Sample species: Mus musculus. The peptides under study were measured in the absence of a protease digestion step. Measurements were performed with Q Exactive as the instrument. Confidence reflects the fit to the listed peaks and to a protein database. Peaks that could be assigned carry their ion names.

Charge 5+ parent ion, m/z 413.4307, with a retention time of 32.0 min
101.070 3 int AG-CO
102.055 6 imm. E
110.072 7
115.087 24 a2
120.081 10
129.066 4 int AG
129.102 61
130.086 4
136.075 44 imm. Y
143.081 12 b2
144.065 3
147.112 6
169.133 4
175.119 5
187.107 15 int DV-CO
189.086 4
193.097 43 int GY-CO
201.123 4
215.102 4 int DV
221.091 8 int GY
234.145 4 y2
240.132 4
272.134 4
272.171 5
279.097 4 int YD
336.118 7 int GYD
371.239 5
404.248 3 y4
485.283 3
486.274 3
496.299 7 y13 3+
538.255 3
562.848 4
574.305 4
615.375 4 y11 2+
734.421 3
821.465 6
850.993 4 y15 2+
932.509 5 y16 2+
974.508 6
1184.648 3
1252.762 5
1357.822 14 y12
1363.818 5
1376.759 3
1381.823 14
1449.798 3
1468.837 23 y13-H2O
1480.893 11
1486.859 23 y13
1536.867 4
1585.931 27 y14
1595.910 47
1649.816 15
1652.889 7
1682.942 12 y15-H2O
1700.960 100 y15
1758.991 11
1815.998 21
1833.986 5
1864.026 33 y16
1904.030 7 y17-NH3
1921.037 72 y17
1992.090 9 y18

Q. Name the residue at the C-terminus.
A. S = serine.

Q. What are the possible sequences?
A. AAGYDVEKNNSRIKLGLKS
Est. probability: 0.99